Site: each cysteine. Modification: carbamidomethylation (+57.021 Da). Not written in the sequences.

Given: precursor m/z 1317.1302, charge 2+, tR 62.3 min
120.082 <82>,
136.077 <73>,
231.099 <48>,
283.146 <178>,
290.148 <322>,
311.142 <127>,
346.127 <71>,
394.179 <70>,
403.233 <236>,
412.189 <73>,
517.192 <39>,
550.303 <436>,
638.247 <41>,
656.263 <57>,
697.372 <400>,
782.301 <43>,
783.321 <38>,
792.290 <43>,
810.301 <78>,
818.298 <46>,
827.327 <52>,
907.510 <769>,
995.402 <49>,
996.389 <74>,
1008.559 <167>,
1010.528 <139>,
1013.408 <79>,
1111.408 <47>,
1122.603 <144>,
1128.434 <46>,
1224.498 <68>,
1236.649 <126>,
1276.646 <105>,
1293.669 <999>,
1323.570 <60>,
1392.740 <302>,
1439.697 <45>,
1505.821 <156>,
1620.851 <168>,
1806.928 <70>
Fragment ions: {"y2 +RD": 290.148, "y3 +I": 403.233, "y4 +F": 550.303, "y5 +F": 697.372, "y7 +PI": 907.510, "y8 +T": 1008.559, "y9 +N": 1122.603, "y10 +N": 1236.649, "y11 +G": 1293.669, "y12 +V": 1392.740, "y13 +L": 1505.821, "y14 +D": 1620.851, "y15 +W": 1806.928, "b2 +FY": 311.142, "b3 +T": 412.189, "b5 +ED": 656.263, "b7 +GN": 827.327, "b8 +W": 1013.408, "b9 +D": 1128.434, "y11-NH3": 1276.646, "b3-H2O": 394.179, "b5-H2O": 638.247, "b7-NH3": 810.301, "b8-H2O": 995.402, "b8-NH3": 996.389, "b9-NH3": 1111.408, "b10-NH3": 1224.498, "b11-NH3": 1323.570, "a2": 283.146, "int TE": 231.099, "int TED": 346.127, "imm(F)": 120.082, "imm(Y)": 136.077}
Ranked matches:
1. FYTEDGNWDLVGNNTPIFFIRD: 0.99
Modifications: none; Precursor mass error: +8.5 ppm; Matched intensity: 94%; Source protein: Catalase (CAT, P04040); Protein positions: 136-157; Observed mass: 2632.246 Da; Order not fixed by the main ion series: F1-Y2, E4-D5, G6-N7, P16-I17, R21-D22

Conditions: The sample originates from Homo sapiens. Fragmentation used: HCD.